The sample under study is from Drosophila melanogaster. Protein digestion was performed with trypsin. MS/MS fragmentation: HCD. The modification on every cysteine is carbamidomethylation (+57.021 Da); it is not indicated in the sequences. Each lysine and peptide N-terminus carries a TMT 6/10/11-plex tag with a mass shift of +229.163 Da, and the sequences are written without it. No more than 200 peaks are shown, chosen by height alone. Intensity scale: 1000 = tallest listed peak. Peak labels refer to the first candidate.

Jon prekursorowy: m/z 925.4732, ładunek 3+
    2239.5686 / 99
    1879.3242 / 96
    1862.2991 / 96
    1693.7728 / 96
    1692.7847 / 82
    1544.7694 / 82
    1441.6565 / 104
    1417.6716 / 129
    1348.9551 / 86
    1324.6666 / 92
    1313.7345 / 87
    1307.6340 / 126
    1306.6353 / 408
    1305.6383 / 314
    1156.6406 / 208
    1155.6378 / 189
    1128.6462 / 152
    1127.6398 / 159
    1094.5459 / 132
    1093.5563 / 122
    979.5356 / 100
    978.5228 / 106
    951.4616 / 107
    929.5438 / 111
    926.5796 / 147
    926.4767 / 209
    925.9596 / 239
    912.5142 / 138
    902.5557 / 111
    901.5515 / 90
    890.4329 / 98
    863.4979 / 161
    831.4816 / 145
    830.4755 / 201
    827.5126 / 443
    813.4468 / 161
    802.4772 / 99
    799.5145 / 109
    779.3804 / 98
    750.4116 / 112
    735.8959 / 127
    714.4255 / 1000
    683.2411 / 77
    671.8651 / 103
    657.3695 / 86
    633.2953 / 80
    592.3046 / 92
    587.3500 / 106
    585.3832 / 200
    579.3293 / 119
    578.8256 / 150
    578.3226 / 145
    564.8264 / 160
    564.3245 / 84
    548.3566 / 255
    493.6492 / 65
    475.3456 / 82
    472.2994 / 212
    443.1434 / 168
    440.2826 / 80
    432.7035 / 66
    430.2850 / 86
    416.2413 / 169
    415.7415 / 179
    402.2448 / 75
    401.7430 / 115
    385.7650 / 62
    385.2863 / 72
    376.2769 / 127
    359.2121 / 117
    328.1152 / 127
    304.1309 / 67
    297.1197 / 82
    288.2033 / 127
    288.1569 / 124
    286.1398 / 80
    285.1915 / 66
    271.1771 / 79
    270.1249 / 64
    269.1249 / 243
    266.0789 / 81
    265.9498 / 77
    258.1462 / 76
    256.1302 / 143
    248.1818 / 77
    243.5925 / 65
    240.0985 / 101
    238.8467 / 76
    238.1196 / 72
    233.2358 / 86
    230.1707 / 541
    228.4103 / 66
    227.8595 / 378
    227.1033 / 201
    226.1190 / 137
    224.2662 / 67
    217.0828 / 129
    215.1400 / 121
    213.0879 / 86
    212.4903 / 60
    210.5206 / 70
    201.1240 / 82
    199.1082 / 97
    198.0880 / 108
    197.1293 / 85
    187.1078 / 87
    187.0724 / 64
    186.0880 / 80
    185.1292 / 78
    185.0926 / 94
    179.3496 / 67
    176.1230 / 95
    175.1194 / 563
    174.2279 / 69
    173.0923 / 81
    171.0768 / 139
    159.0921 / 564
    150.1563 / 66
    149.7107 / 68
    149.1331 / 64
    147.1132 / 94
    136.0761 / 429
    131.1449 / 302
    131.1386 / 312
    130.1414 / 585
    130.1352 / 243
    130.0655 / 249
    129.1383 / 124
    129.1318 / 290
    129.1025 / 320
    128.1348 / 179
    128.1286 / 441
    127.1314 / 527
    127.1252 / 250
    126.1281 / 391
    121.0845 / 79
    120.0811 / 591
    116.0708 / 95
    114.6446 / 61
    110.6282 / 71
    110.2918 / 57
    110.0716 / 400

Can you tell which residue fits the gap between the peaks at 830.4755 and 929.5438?
The separation is 99.0683, consistent with valine (V) at residue mass 99.0684.

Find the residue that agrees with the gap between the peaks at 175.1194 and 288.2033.
A residue mass of 113.0841, that of leucine or isoleucine (L/I), matches the observed gap of 113.0839.

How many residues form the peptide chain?
It contains 21 residues.

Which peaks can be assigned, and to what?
[(175.1194, "y1 +R"), (288.2033, "y2 +L"), (548.3566, "y4 +FI"), (863.4979, "y7 +VTD"), (978.5228, "y8 +D"), (1093.5563, "y9 +D"), (1305.6383, "y11 +PD"), (830.4755, "b5"), (415.7415, "b5(2+)"), (929.5438, "b6 +V"), (1155.6378, "b8 +PE"), (578.3226, "b8(2+)"), (271.1771, "y2-NH3"), (440.2826, "b2-NH3"), (587.3500, "b3-NH3"), (813.4468, "b5-NH3"), (912.5142, "b6-NH3"), (890.4329, "b13-NH3(2+)"), (802.4772, "a5"), (901.5515, "a6"), (1127.6398, "a8"), (328.1152, "internal-PDD"), (443.1434, "internal-PDDD"), (120.0811, "immonium F"), (159.0921, "immonium W"), (230.1707, "whole tag"), (126.1281, "reporter ion"), (127.1252, "reporter ion"), (127.1314, "reporter ion"), (128.1286, "reporter ion"), (128.1348, "reporter ion"), (129.1318, "reporter ion"), (129.1383, "reporter ion"), (130.1352, "reporter ion"), (130.1414, "reporter ion"), (131.1386, "reporter ion"), (131.1449, "reporter ion"), (121.0845, "immonium F iso1"), (176.1230, "y1 iso1"), (416.2413, "b5(2+) iso1"), (578.8256, "b8(2+) iso1"), (579.3293, "b8(2+) iso2"), (831.4816, "b5 iso1"), (1128.6462, "a8 iso1"), (1156.6406, "b8 iso1"), (1306.6353, "y11 iso1"), (1307.6340, "y11 iso2")]

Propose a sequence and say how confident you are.
- ARFPEVPEWQPDDDVTDFILR, probability 0.99

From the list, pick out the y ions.
y1, y2, y4, y7, y8, y9 and y11.

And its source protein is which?
DNA-directed RNA polymerase I subunit RPA2 (Polr1B, P20028), residues 309 to 329.

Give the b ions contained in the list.
b5, b6 and b8.